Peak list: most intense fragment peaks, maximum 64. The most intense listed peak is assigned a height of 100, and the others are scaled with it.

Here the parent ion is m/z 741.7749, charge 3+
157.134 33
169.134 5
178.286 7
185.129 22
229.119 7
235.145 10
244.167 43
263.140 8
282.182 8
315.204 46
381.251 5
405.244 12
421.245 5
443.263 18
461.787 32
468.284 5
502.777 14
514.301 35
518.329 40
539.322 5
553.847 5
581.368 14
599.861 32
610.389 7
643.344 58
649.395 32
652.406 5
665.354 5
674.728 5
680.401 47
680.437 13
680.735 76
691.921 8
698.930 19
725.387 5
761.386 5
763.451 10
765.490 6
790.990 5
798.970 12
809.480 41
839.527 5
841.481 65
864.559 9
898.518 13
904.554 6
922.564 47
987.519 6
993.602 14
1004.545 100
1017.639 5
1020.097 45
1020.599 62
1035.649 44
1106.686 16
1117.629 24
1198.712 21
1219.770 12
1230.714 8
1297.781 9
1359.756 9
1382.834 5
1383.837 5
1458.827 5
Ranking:
1. ALPVGTLLVELIYVVEAQAPK: very strong, 99%
Calculated monoisotopic mass: 2222.2926 Da | Matched intensity: 66% | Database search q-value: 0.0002 | Measured neutral mass: 2222.303 Da
Fragment annotation: a2 = 157.134 | b2 = 185.129 | int VE = 229.119 | int YV-CO = 235.145 | y2 = 244.167 | int YV = 263.140 | b3 = 282.182 | y3 = 315.204 | b4 = 381.251 | y8^2 = 421.245 | y4 = 443.263 | int PVGTL = 468.284 | y9^2 = 502.777 | y5 = 514.301 | b6 = 539.322 | int PVGTLL = 581.368 | y6 = 643.344 | b7 = 652.406 | y19^3 = 680.401 | y19^3 iso1 = 680.735 | y7-NH3 = 725.387 | b8 = 765.490 | y8 = 841.481 | b9 = 864.559 | y9-NH3 = 987.519 | b10 = 993.602 | y9 = 1004.545 | y19^2 = 1020.097 | y19^2 iso1 = 1020.599 | b11 = 1106.686 | y10 = 1117.629 | b12 = 1219.770 | y11 = 1230.714 | y12 = 1359.756 | b13 = 1382.834 | b13 iso1 = 1383.837 | y13 = 1458.827

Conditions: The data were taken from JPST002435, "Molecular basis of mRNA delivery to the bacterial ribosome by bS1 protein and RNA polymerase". Organism: Escherichia coli. Peptides were generated by digestion with trypsin. Note that the data were acquired on Orbitrap Fusion Lumos with HCD fragmentation.